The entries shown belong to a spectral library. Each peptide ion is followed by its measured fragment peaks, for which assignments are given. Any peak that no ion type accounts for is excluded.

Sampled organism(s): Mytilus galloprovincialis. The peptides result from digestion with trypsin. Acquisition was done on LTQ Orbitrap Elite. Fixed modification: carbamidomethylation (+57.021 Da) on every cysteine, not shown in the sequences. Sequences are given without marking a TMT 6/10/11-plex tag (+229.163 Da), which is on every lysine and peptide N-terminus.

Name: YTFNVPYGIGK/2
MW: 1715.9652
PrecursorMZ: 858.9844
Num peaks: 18
120.0801 8 immonium F
136.0748 6 immonium Y
230.1685 100 cleaved tag
318.1439 11 internal PYG
365.2368 20 a1
376.2732 10 y1
393.2314 22 b1
433.2952 16 y2
466.2832 5 a2
494.2789 16 b2
603.3967 22 y4
641.3442 22 b3
727.3890 11 a4
755.3861 67 b4
826.4602 12 a5
854.4544 16 b5
863.5124 51 y6
962.5854 6 y7
Estimated probability: 99%